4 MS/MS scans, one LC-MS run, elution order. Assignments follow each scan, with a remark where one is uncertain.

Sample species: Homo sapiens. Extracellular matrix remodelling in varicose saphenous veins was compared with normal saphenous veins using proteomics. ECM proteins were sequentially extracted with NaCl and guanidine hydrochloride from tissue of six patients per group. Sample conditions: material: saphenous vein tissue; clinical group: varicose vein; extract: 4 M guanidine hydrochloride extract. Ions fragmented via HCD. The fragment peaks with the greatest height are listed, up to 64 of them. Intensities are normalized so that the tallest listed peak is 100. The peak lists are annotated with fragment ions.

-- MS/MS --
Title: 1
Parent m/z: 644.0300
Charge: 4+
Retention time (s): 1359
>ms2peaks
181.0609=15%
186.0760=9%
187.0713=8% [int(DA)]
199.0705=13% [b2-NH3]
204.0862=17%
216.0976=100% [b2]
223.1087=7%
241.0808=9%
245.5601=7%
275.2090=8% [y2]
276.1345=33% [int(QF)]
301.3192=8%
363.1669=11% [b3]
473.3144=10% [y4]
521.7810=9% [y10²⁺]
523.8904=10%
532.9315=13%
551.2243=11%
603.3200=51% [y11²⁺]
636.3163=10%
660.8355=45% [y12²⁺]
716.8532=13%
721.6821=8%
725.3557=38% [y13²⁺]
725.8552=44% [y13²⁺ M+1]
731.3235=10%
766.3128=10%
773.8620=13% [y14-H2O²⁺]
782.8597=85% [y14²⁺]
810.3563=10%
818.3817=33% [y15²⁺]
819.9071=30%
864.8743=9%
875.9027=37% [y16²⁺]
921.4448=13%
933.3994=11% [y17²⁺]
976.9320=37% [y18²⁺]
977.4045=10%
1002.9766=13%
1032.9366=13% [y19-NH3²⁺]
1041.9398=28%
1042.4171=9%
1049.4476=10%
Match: SQFQESDDADEDYGRDSGPPTKK with an M+1 precursor (65%); SQFQ[Deamidated]ESDDADEDYGRDSGPPTKK (25%)
A deamidated peptide is hard to tell from a heavier isotope of the unmodified one.

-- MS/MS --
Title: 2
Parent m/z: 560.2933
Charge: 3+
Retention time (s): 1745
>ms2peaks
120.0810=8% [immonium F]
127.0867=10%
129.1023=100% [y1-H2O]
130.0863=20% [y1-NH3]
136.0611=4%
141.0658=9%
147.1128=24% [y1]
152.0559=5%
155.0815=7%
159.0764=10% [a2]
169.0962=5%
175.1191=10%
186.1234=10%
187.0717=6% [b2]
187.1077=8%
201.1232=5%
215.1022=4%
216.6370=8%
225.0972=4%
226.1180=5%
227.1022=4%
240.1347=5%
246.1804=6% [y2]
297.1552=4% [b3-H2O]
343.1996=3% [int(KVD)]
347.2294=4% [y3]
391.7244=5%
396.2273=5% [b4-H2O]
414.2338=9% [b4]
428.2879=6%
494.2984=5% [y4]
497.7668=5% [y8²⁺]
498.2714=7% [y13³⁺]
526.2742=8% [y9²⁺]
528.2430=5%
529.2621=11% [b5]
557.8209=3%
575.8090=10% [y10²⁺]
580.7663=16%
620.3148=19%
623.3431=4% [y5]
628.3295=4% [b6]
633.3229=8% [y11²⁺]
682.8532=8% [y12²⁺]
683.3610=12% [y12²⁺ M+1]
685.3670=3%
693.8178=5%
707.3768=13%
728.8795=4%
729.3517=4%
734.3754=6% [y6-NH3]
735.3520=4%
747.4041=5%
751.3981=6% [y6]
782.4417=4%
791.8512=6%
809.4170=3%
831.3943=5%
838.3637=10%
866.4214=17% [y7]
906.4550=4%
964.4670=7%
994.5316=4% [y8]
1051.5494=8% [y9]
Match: GEKVDVGKDQEFTVK (99%)

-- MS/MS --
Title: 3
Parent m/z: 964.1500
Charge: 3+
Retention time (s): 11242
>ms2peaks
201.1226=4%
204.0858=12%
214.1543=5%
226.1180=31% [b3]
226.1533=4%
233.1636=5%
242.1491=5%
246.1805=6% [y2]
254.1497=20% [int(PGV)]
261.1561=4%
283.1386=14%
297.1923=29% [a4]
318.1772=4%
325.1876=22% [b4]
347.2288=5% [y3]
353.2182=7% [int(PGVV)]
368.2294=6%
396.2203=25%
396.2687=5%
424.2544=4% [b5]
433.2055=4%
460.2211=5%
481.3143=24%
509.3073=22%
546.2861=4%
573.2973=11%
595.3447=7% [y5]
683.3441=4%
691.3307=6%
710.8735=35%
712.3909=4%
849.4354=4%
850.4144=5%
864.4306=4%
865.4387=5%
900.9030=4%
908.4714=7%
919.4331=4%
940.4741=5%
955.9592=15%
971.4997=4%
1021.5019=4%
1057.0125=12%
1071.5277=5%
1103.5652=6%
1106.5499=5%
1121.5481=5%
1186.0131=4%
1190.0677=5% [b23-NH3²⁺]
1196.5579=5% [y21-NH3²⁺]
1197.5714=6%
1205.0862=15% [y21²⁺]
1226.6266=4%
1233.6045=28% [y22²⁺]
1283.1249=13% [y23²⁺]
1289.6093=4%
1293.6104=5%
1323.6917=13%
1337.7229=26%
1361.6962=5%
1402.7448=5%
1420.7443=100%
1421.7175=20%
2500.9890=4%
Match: APGVVGPAEADIDFDIIRNDNDTFTVK with an M+1 precursor (90%)

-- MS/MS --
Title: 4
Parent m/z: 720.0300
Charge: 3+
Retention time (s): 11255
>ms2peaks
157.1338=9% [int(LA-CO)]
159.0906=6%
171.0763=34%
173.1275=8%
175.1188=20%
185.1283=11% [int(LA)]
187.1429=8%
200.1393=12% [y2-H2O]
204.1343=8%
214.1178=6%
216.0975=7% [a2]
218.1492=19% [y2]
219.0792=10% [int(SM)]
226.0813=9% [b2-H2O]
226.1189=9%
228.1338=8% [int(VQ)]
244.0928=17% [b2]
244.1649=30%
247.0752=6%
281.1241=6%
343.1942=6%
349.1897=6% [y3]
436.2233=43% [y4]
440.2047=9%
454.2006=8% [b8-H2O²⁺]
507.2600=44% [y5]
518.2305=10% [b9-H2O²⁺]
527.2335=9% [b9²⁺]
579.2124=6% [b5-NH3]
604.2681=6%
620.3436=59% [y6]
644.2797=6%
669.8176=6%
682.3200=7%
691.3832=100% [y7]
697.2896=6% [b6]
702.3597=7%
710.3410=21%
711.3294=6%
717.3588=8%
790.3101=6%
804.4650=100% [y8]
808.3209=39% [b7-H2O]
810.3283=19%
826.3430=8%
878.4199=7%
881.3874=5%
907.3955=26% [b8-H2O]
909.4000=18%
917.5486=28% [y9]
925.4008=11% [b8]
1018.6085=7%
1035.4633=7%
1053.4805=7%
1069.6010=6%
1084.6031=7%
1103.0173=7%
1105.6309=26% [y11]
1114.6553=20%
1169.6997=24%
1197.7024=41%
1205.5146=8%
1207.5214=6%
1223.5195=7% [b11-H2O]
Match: ENTNHTQ[Deamidated]VQSTLLALASMAK (70%); ENTN[Deamidated]HTQVQSTLLALASMAK (25%)
Too few site-determining ions to place the modification firmly.